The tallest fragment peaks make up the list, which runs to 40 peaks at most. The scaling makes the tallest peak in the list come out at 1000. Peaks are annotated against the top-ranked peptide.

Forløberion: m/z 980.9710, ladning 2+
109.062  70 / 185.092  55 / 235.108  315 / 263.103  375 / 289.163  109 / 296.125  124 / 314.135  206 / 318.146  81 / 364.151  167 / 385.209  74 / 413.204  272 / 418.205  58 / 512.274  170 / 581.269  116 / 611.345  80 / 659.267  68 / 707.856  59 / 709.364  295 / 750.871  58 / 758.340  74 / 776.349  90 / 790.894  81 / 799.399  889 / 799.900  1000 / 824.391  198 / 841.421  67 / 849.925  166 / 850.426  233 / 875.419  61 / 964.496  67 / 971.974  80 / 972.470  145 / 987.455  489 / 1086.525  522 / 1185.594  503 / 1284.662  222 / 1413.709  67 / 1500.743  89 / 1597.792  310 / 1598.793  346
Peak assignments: 289.163 (y2); 418.205 (y3); 581.269 (y4); 709.364 (y5); 824.391 (y6); 987.455 (y7); 1086.525 (y8); 1185.594 (y9); 1284.662 (y10); 1413.709 (y11); 1500.743 (y12); 750.871 (y12++); 1597.792 (y13); 799.399 (y13++); 849.925 (y14++); 263.103 (b2); 364.151 (b3); 776.349 (b7); 875.419 (b8); 659.267 (b6-H2O); 758.340 (b7-H2O); 235.108 (a2); 971.974 (precursor-H2O++); 185.092 (int. PS); 296.125 (int. PSE-H2O); 314.135 (int. PSE); 413.204 (int. PSEV); 512.274 (int. PSEVV); 611.345 (int. PSEVVV); 799.900 (y13++ 13C); 850.426 (y14++ 13C); 972.470 (precursor-H2O++ 13C); 1598.793 (y13 13C)
Match: DFTPSEVVVYDKYENR
Confidence: 99%
PTMs: none; Calculated mass: 1959.9214 Da; Intensity explained: 94%; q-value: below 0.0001; Protein: Conserved hypothetical archaeal protein (MMP0344, Q6M0C7); Position in protein: 219-234

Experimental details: Species in the dataset: Nitratidesulfovibrio vulgaris str. Hildenborough and Methanococcus maripaludis S2. Recorded for this sample: treatment: monoculture; material: whole cells; medium: CCMA medium, anaerobic, 37 °C; time: stationary phase. Cleaved with trypsin. Spectra were acquired by HCD fragmentation; the instrument was Orbitrap Exploris 480.